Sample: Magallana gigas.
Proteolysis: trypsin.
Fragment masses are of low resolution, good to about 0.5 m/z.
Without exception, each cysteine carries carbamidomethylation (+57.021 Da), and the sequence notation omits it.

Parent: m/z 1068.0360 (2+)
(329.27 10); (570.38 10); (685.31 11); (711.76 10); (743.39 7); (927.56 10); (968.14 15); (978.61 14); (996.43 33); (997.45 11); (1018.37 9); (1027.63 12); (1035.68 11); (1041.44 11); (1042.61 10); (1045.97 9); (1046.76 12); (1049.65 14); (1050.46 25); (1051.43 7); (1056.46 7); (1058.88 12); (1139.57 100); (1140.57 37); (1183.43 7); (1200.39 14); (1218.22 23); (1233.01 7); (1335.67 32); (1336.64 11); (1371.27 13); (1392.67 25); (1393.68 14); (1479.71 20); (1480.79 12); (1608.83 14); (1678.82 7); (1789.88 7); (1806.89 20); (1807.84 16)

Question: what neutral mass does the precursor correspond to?
Computed: 2134.057 Da. Method: (m/z − 1.00728) × 2.

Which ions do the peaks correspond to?
685.31 (y6); 927.56 (y8 +LE); 1139.57 (y10 +PD); 1335.67 (y12 +PV); 1392.67 (y13 +G); 1479.71 (y14 +S); 1608.83 (y15 +E); 743.39 (b7); 996.43 (b10 +GPV); 1678.82 (b16); 1806.89 (b17 +Q); 978.61 (b10-H2O); 1789.88 (b17-NH3); 329.27 (y3 or a3); 570.38 (y5 or y10(2+)); 1058.88 (p-H2O(2+)); 997.45 (b10 M+1); 1140.57 (y10 M+1); 1336.64 (y12 M+1); 1393.68 (y13 M+1); 1480.79 (y14 M+1); 1807.84 (b17 M+1)

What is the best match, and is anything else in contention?
QIDAVESGPVPDLEDLQPGR
Assignment confidence: very strong, 99%

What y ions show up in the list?
y6, y8, y10, y12, y13, y14 and y15.

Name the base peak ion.
m/z 1139.57 = y10; the last 10 residues (PDLEDLQPGR), charge 1+.

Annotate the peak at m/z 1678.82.
It is b16 at m/z 1678.82: the first 16 residues (QIDAVESGPVPDLEDL), charge 1+.